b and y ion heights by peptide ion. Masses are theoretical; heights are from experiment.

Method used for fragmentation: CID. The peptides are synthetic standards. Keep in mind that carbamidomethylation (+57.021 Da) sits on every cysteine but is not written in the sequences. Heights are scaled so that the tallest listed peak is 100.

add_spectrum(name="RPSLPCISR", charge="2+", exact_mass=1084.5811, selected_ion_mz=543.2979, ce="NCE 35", msms=[(175.12,13,"y1"),(254.16,6,"b2"),(454.28,23,"b4"),(456.24,3,"b8++"),(465.25,16,"y8++"),(535.27,58,"y4"),(632.32,26,"y5"),(711.36,19,"b6"),(745.40,10,"y6"),(824.44,19,"b7"),(832.43,16,"y7"),(911.48,29,"b8"),(929.49,100,"y8")])

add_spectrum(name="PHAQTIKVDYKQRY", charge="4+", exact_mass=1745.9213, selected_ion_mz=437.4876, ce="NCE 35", msms=[(235.12,4,"b2"),(292.51,2,"b8+++"),(297.67,3,"y4++"),(379.20,100,"y5++"),(466.24,11,"y3"),(495.77,82,"b9++"),(504.94,3,"y12+++"),(522.62,1,"b13+++"),(550.63,23,"y13+++"),(577.30,1,"b10++"),(594.34,1,"y4"),(648.35,3,"b6"),(657.36,2,"y10++"),(756.91,3,"y12++"),(757.40,2,"y5")])

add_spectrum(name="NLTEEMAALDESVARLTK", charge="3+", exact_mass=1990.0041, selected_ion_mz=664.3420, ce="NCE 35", msms=[(228.13,5,"b2"),(329.18,1,"b3"),(588.38,1,"y5"),(601.84,2,"y11++"),(637.36,3,"y12++"),(702.88,3,"y13++"),(767.40,9,"y14++"),(831.92,26,"y15++"),(882.45,100,"y16++"),(938.99,2,"y17++")])

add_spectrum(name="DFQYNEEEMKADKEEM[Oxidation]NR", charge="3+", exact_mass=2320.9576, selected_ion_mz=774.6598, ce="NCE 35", msms=[(263.10,4,"b2"),(391.16,5,"b3"),(411.69,3,"y6++"),(436.20,1,"y3"),(469.21,1,"y7++"),(504.72,2,"y8++"),(554.22,4,"b4"),(565.24,3,"y4"),(568.77,3,"y9++"),(634.29,5,"y10++"),(657.77,1,"b10++"),(668.27,3,"b5"),(694.28,5,"y5"),(698.81,9,"y11++"),(750.80,16,"b12++"),(763.33,12,"y12++"),(797.31,1,"b6"),(822.38,4,"y6"),(827.86,6,"y13++"),(884.88,44,"y14++"),(926.35,2,"b7"),(937.40,2,"y7"),(943.89,1,"b15++"),(966.41,100,"y15++"),(1008.44,3,"y8"),(1030.44,29,"y16++"),(1074.43,1,"b17++"),(1186.44,2,"b9"),(1500.59,2,"b12")])

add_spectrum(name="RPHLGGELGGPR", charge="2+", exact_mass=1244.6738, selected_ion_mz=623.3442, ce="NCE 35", msms=[(254.16,29,"b2"),(272.17,11,"y2"),(314.67,3,"y6++"),(329.19,4,"y3"),(343.19,2,"y7++"),(371.70,3,"y8++"),(374.20,10,"b7++"),(386.21,6,"y4"),(391.22,4,"b3"),(430.74,2,"b8++"),(459.25,4,"b9++"),(487.76,19,"b10++"),(496.77,36,"y10++"),(499.30,100,"y5"),(504.30,9,"b4"),(536.29,10,"b11++"),(545.29,21,"y11++"),(561.33,13,"b5"),(618.35,2,"b6"),(685.36,9,"y7"),(742.38,33,"y8"),(747.39,79,"b7"),(855.47,36,"y9"),(860.47,18,"b8"),(917.50,20,"b9"),(974.52,30,"b10"),(992.53,45,"y10"),(1071.57,14,"b11"),(1089.58,95,"y11")])

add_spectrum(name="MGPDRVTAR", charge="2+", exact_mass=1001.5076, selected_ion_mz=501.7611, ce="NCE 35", msms=[(175.12,21,"y1"),(189.07,2,"b2"),(246.16,4,"y2"),(286.12,2,"b3"),(301.69,100,"y5++"),(347.20,12,"y3"),(359.20,3,"y6++"),(401.15,5,"b4"),(407.73,12,"y7++"),(436.24,14,"y8++"),(446.27,22,"y4"),(557.25,7,"b5"),(602.37,3,"y5"),(656.32,4,"b6"),(717.40,1,"y6"),(757.37,7,"b7"),(828.40,33,"b8"),(871.47,1,"y8")])

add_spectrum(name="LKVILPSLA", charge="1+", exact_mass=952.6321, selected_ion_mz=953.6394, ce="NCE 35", msms=[(341.25,6,"b3"),(387.22,14,"y4"),(454.34,19,"b4"),(500.31,12,"y5"),(567.42,81,"b5"),(613.39,3,"y6"),(664.48,6,"b6"),(712.46,2,"y7"),(751.51,8,"b7"),(864.59,100,"b8")])

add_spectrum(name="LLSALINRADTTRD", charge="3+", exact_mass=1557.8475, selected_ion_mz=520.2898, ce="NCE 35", msms=[(227.18,13,"b2"),(314.21,1,"b3"),(385.24,2,"b4"),(417.71,1,"y7++"),(441.28,3,"b8++"),(474.73,8,"y8++"),(476.80,7,"b9++"),(492.24,3,"y4"),(498.33,4,"b5"),(531.27,16,"y9++"),(587.81,11,"y10++"),(607.27,3,"y5"),(611.41,1,"b6"),(623.33,9,"y11++"),(666.85,100,"y12++"),(678.31,3,"y6"),(723.39,6,"y13++")])

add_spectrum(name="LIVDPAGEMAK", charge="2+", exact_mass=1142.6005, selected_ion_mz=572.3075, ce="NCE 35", msms=[(227.18,29,"b2"),(268.13,1,"y5++"),(303.65,1,"y6++"),(326.24,6,"b3"),(349.19,1,"y3"),(352.18,7,"y7++"),(409.69,2,"y8++"),(441.27,17,"b4"),(459.22,7,"y9++"),(478.23,3,"y4"),(515.77,3,"y10++"),(535.25,3,"y5"),(606.29,1,"y6"),(609.36,2,"b6"),(703.34,36,"y7"),(795.42,2,"b8"),(818.37,37,"y8"),(917.44,100,"y9"),(997.50,2,"b10")])

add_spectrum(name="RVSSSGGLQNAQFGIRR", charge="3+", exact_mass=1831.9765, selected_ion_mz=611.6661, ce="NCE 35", msms=[(175.12,8,"y1"),(215.62,4,"b4++"),(251.17,4,"y4++"),(256.18,4,"b2"),(259.14,4,"b5++"),(287.65,2,"b6++"),(316.16,6,"b7++"),(324.70,6,"y5++"),(331.22,8,"y2"),(343.21,8,"b3"),(372.70,6,"b8++"),(388.73,4,"y6++"),(424.25,15,"y7++"),(430.24,6,"b4"),(436.73,11,"b9++"),(444.30,6,"y3"),(481.27,11,"y8++"),(493.75,19,"b10++"),(501.33,13,"y4"),(517.27,11,"b5"),(529.27,28,"b11++"),(545.30,9,"y9++"),(574.29,9,"b6"),(593.30,62,"b12++"),(601.84,45,"y10++"),(630.35,8,"y11++"),(631.32,60,"b7"),(648.39,17,"y5"),(658.86,8,"y12++"),(695.35,100,"b14++"),(702.38,9,"y13++"),(744.40,30,"b8"),(745.89,19,"y14++"),(751.89,11,"b15++"),(776.45,9,"y6"),(789.41,34,"y15++"),(829.94,87,"b16++"),(838.95,96,"y16++"),(847.49,4,"y7"),(872.46,21,"b9"),(961.53,4,"y8"),(986.50,8,"b10"),(1057.54,9,"b11"),(1185.60,6,"b12")])

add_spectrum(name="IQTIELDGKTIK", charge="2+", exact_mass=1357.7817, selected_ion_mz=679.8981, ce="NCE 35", msms=[(242.15,19,"b2"),(260.20,2,"y2"),(343.20,15,"b3"),(361.24,8,"y3"),(452.26,2,"y8++"),(456.28,3,"b4"),(489.34,2,"y4"),(499.78,2,"b9++"),(508.80,3,"y9++"),(546.36,26,"y5"),(550.30,21,"b10++"),(559.33,45,"y10++"),(585.32,5,"b5"),(606.85,4,"b11++"),(623.36,21,"y11++"),(661.39,33,"y6"),(698.41,2,"b6"),(774.47,30,"y7"),(813.44,6,"b7"),(870.46,2,"b8"),(903.51,62,"y8"),(998.55,7,"b9"),(1016.60,37,"y9"),(1099.60,14,"b10"),(1117.65,100,"y10"),(1212.68,11,"b11")])